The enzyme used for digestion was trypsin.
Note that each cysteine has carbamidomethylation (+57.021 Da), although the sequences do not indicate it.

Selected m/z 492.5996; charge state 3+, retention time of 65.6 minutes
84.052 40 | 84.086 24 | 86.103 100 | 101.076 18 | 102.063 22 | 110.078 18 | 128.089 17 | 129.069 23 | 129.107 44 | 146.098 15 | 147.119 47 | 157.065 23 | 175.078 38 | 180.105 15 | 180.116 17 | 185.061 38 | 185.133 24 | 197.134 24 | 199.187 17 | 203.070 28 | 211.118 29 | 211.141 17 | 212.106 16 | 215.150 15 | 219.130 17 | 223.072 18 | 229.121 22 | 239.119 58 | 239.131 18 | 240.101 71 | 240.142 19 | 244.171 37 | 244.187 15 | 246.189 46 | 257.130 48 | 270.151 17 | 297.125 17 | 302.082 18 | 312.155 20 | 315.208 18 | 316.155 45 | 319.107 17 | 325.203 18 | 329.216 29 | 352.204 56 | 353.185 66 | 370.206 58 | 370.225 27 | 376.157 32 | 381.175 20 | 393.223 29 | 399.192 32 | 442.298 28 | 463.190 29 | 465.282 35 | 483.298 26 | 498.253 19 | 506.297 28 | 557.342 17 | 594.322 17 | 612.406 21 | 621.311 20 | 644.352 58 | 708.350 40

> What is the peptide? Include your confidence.
QQLIEGVSDLM[+15.9949]VK 99%

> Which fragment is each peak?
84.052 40 ? | 84.086 24 ? | 86.103 100 ? | 101.076 18 ? | 102.063 22 ? | 110.078 18 ? | 128.089 17 ? | 129.069 23 ? | 129.107 44 ? | 146.098 15 ? | 147.119 47 ? | 157.065 23 ? | 175.078 38 ? | 180.105 15 ? | 180.116 17 ? | 185.061 38 ? | 185.133 24 ? | 197.134 24 ? | 199.187 17 ? | 203.070 28 ? | 211.118 29 ? | 211.141 17 ? | 212.106 16 ? | 215.150 15 ? | 219.130 17 ? | 223.072 18 ? | 229.121 22 a2 | 239.119 58 b2-H2O | 239.131 18 ? | 240.101 71 b2-NH3 | 240.142 19 ? | 244.171 37 ? | 244.187 15 ? | 246.189 46 y2 | 257.130 48 b2 | 270.151 17 ? | 297.125 17 ? | 302.082 18 ? | 312.155 20 ? | 315.208 18 ? | 316.155 45 internal SDL | 319.107 17 ? | 325.203 18 ? | 329.216 29 y3-CH4SO | 352.204 56 b3-H2O | 353.185 66 b3-NH3 | 370.206 58 b3 | 370.225 27 ? | 376.157 32 internal DLM[+15.9949] | 381.175 20 ? | 393.223 29 y3 | 399.192 32 ? | 442.298 28 y4-CH4SO | 463.190 29 internal SDLM[+15.9949] | 465.282 35 b4-H2O | 483.298 26 b4 | 498.253 19 ? | 506.297 28 y4 | 557.342 17 ? | 594.322 17 b5-H2O | 612.406 21 ? | 621.311 20 y5 | 644.352 58 ? | 708.350 40 y6

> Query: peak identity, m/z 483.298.
It is b4 at m/z 483.298: the first 4 residues (QQLI), charge 1+.

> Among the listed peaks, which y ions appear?
y2, y3, y4, y5 and y6.

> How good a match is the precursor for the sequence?
Computed m/z 492.5973, giving +4.6 ppm error.

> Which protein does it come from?
Probable tautomerase HP_0924 (HP_0924, O25581, Helicobacter pylori), residues 21 to 33.